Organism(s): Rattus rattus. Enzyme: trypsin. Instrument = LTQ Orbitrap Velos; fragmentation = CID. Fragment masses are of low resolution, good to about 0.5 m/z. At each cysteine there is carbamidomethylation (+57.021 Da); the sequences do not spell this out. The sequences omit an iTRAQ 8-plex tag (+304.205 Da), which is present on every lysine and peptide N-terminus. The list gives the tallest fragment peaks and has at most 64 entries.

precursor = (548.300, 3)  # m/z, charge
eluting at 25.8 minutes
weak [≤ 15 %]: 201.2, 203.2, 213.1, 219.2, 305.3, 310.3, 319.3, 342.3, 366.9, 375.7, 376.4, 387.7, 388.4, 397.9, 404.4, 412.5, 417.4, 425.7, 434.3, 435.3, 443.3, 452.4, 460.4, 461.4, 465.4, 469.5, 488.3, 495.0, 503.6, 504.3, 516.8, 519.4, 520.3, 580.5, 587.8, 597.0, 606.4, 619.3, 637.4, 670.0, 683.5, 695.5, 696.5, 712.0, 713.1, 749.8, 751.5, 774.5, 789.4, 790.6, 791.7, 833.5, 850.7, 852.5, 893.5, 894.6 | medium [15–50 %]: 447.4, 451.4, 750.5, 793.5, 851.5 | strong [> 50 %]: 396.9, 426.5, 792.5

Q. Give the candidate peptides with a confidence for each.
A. CATITPDEK (very strong, 99%)

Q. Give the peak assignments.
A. {"366.9": "b4-H2O++", "396.9": "y4++", "426.5": "b5++", "434.3": "y1-NH3", "435.3": "y1-NH3 iso1", "447.4": "y5++", "451.4": "y1", "452.4": "y1 iso1", "465.4": "b1", "580.5": "y2", "597.0": "b8++", "619.3": "b3-H2O", "637.4": "b3", "695.5": "y3", "696.5": "y3 iso1", "750.5": "b4", "751.5": "b4 iso1", "774.5": "y4-H2O", "792.5": "y4", "793.5": "y4 iso1", "833.5": "b5-H2O", "851.5": "b5", "852.5": "b5 iso1", "893.5": "y5", "894.6": "y5 iso1"}

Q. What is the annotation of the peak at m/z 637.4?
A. The ion b3 accounts for m/z 637.4: the first 3 residues (CAT), charge 1+.

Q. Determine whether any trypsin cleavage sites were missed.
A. Missed cleavages: none.